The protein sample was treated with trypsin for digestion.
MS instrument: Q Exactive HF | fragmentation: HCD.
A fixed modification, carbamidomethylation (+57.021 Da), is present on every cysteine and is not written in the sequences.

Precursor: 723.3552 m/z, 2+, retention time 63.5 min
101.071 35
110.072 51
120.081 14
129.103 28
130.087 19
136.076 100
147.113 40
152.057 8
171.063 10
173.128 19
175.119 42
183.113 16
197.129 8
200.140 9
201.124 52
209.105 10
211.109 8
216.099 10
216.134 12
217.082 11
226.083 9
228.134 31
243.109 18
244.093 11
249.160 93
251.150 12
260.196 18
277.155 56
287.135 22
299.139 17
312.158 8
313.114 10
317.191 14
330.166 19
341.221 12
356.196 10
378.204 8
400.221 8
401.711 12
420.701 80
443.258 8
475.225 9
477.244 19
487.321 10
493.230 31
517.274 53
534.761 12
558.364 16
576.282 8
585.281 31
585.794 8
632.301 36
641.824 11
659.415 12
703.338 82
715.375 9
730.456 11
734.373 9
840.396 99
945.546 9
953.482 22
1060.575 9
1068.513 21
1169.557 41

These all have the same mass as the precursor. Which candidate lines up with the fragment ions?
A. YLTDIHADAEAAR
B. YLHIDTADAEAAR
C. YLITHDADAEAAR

Best fit: A
Count of matched b and y ions: 17 for A, 9 for B and 9 for C.

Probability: 99%
Fragment annotation: {"y1": 175.119, "y3": 317.191, "y5": 517.274, "y6": 632.301, "y7": 703.338, "y8": 840.396, "y8++": 420.701, "y9": 953.482, "y9++": 477.244, "y10": 1068.513, "y10++": 534.761, "y11": 1169.557, "y11++": 585.281, "y12++": 641.824, "b2": 277.155, "b3": 378.204, "b4": 493.230, "y11-H2O++": 576.282, "a2": 249.160, "HA internal": 209.105, "TD internal": 217.082, "IH internal": 251.150, "LTD-H2O internal": 312.158, "LTD internal": 330.166, "Imm-H": 110.072, "Imm-Y": 136.076}